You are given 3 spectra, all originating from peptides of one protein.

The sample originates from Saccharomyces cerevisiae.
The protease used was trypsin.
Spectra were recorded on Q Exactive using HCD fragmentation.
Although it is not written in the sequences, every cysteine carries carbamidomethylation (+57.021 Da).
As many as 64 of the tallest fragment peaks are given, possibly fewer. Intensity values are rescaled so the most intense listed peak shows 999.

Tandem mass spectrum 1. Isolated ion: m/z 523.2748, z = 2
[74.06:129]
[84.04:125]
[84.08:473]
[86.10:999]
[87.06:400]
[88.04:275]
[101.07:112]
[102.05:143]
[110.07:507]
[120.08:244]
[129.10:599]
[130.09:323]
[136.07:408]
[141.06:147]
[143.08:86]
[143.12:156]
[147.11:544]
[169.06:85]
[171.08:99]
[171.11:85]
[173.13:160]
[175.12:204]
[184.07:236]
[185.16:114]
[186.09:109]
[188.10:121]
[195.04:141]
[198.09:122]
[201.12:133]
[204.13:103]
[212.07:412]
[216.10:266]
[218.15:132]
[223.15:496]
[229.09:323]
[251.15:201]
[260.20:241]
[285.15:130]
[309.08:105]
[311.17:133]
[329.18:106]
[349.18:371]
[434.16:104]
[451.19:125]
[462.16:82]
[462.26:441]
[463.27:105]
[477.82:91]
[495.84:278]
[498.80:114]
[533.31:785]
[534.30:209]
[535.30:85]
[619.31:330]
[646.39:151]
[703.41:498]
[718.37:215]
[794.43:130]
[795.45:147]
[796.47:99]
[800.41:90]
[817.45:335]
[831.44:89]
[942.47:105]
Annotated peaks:
  175.12 y1
  349.18 y3
  462.26 y4
  533.31 y5
  646.39 y6
  703.41 y7
  817.45 y8
  229.09 b2
  212.07 b2-NH3
  87.06 a1
  285.15 int(NGL)
  86.10 imm L/I
Match: NNNGLALSSR
Estimated confidence: 90%

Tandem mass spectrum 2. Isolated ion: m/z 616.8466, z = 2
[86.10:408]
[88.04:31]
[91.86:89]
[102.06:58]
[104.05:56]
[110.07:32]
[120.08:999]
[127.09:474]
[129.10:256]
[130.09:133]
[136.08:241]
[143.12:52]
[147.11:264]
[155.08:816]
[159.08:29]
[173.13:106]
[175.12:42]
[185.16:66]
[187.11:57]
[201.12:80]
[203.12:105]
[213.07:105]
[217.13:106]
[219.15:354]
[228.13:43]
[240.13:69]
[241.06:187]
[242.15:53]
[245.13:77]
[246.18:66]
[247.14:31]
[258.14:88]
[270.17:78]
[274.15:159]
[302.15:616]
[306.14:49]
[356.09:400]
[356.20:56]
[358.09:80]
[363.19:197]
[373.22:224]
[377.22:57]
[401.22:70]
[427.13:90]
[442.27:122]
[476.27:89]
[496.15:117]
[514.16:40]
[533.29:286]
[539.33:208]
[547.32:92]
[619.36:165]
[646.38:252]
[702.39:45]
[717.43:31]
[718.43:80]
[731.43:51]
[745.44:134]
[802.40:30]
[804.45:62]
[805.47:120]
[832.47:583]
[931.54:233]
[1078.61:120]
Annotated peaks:
  147.11 y1
  363.19 y3
  476.27 y4
  533.29 y5
  646.38 y6
  745.44 y7
  373.22 y7^2+
  832.47 y8
  931.54 y9
  1078.61 y10
  155.08 b2
  302.15 b3
  401.22 b4
  129.10 y1-H2O
  130.09 y1-NH3
  258.14 y2-H2O
  127.09 a2
  274.15 a3
  173.13 int(LS-CO)
  187.11 int(VS)
  201.12 int(LS)
  217.13 int(PF-CO)
  219.15 int(FV-CO)
  245.13 int(PF)
  247.14 int(FV)
  86.10 imm L/I
  102.06 imm E
  120.08 imm F
Match: GPFVSVLGLSEK
Estimated confidence: 99%

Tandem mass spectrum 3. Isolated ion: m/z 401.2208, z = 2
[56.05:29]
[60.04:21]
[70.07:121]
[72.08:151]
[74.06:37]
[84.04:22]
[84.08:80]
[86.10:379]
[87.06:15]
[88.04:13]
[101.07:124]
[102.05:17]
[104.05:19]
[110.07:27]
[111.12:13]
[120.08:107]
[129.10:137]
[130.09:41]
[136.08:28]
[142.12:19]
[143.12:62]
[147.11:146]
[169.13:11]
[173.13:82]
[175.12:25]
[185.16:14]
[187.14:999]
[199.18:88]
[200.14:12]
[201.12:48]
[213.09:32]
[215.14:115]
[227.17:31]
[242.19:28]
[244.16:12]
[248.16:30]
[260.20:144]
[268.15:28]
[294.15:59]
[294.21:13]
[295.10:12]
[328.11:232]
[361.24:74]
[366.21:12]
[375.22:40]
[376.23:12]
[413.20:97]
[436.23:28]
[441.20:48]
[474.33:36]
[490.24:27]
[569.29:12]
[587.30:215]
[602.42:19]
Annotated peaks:
  147.11 y1
  260.20 y2
  375.22 y3
  490.24 y4
  587.30 y5
  294.15 y5^2+
  215.14 b2
  129.10 y1-H2O
  130.09 y1-NH3
  242.19 y2-H2O
  569.29 y5-H2O
  74.06 a1
  187.14 a2
  213.09 int(PD)
  328.11 int(PDD)
  441.20 int(LPDD)
  70.07 imm P
  84.08 imm K-NH3
  86.10 imm L/I
  88.04 imm D
Match: TLPDDIK
Estimated confidence: 99%

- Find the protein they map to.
  Pantoate--beta-alanine ligase (PAN6, P40459).

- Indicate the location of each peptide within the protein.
  TLPDDIK (77-83), GPFVSVLGLSEK (115-126), NNNGLALSSR (189-198).

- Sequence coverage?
  Coverage: 29 of 309 residues, 9%.